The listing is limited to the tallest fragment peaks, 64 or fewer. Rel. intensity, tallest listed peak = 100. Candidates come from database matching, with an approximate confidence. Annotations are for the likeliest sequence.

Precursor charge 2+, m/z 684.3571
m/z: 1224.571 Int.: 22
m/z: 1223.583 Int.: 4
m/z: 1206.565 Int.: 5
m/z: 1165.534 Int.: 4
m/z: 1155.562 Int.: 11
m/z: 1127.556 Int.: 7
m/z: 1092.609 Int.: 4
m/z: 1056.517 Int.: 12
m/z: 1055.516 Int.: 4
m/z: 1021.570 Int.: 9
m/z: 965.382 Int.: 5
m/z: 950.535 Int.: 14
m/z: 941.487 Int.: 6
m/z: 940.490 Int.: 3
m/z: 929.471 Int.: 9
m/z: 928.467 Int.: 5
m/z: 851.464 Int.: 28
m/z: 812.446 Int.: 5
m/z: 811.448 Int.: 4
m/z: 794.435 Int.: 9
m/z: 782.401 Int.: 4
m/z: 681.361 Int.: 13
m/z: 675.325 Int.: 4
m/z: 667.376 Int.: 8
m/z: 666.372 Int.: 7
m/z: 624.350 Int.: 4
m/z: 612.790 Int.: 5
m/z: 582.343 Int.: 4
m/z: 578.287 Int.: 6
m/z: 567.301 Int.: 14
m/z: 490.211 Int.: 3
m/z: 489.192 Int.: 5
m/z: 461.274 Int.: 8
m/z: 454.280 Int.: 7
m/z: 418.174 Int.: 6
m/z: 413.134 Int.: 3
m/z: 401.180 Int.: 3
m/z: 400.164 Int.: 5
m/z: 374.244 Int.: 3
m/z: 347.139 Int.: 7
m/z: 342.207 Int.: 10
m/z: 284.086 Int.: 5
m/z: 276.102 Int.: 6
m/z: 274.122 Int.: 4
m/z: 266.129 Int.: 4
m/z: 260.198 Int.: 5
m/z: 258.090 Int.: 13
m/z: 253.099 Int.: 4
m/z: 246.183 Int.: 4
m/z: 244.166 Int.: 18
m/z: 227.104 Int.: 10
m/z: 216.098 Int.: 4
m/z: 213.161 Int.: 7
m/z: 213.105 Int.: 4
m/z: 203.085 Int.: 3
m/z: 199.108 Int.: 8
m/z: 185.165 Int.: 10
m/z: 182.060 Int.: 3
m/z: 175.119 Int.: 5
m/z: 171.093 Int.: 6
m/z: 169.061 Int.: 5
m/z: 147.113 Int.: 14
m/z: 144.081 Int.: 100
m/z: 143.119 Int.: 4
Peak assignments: 147.11 (y1 +K); 246.18 (y2 +V); 374.24 (y3 +Q); 461.27 (y4 +S); 681.36 (y6 +GY); 794.44 (y7 +L); 851.46 (y8 +G); 950.54 (y9 +V); 1021.57 (y10 +A); 1092.61 (y11 +A); 276.10 (b3 +GSM); 347.14 (b4 +A); 418.17 (b5 +A); 258.09 (b3-H2O); 400.16 (b5-H2O); 274.12 (MAA internal)
Putative peptide: GSMAAVGLGYSQVK
Estimated probability: 99%
PTMs: none; Precursor error: +6.0 ppm; Backbone bonds with an ion: 10 of 13; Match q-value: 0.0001; Protein match: Fatty acid synthase (O01678)

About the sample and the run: The specimen is from Bombyx mori. Conditions of this sample: material: whole animal; time: pupa, day 3 post-pupation; stage: pupa. Proteins were proteolysed with trypsin. MS2 spectra: HCD, acquired on Orbitrap Exploris 480.